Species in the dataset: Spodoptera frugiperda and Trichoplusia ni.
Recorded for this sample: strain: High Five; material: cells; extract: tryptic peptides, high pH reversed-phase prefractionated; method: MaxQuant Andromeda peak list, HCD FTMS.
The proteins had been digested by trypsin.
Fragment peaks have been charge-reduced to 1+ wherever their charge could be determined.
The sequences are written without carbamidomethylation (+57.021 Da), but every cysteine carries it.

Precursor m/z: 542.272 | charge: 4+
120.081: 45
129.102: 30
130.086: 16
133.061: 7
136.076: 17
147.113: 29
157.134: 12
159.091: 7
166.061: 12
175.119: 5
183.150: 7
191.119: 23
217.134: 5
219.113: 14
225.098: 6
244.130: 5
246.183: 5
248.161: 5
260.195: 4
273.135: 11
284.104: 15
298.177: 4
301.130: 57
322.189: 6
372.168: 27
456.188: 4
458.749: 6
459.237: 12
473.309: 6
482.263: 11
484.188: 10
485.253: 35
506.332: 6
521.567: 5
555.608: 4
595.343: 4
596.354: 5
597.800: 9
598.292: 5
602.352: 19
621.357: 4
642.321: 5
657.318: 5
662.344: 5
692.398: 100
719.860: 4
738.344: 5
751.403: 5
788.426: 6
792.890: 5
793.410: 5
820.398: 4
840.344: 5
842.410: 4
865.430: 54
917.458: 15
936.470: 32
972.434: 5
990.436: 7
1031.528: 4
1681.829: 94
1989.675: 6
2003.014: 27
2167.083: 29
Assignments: y1 +K at 147.113, y2 +T at 248.161, y4 +SF at 482.263, y5 +L at 595.343, y5²⁺ at 298.177, y6 +P at 692.398, y8²⁺ +SH at 458.749, y9 +D at 1031.528, y10²⁺ +Y at 597.800, y13²⁺ +FDK at 792.890, y14 +P at 1681.829, y17 +HAL at 2003.014, b2 +YH at 301.130, b3 +A at 372.168, b4 +L at 485.253, y1-H2O at 129.102, y1-NH3 at 130.086, a2 at 273.135, int SH at 225.098, int DK at 244.130, int HAL at 322.189, immonium F at 120.081, immonium Y at 136.076
First choice: YHALPFDKYDSHPLSFTK (confidence 99%)
Mods: none; Molecular formula: C103H144N24O28; Explained intensity: 58%; Neutral mass: 2165.059 Da; Order not shown by the fragments: F6-K8, S11-H12, S15-F16